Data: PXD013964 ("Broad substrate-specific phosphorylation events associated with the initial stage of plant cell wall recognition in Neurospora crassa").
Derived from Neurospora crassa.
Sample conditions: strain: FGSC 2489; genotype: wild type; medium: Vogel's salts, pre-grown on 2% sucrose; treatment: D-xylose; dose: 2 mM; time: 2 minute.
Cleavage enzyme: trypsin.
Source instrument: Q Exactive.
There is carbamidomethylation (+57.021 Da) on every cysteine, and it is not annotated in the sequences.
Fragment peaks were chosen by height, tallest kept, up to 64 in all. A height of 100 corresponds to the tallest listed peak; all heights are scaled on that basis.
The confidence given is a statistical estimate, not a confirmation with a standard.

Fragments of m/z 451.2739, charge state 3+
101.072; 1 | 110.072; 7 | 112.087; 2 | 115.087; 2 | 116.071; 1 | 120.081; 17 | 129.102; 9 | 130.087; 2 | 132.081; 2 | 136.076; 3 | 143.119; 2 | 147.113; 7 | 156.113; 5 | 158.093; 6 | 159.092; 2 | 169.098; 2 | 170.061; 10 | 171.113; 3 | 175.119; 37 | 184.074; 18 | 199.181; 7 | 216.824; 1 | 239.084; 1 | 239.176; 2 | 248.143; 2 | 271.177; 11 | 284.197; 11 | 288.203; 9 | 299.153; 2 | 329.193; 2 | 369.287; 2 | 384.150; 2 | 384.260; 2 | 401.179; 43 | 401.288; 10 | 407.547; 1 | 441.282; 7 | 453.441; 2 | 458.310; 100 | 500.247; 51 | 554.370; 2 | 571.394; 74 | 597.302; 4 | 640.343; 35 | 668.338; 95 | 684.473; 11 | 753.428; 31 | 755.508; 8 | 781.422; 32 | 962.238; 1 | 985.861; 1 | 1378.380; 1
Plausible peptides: {"REDVPAILGLIR": "confident, 99%"}
Mods: none
Elemental formula: C60H106N18O17
Theoretical neutral mass: 1350.7983 Da
Precursor mass error: +1.1 ppm
Explained intensity: 84%
Bond coverage: 9 of 11
Neutral mass: 1350.800 Da
Stretches of unproven order: R1-D3
Fragment assignments:
112.087 immonium R-17
143.119 internal LG-28
158.093 y1-17
169.098 internal PA
171.113 internal LG
175.119 y1
271.177 y2-17
284.197 internal ILG
288.203 y2
299.153 b5(2+)
384.150 b3-17
384.260 y3-17
401.179 b3
401.288 y3
441.282 y4-17
458.310 y4
500.247 b4
554.370 y5-17
571.394 y5
597.302 b5
640.343 a6
668.338 b6
684.473 y6
753.428 a7
755.508 y7
781.422 b7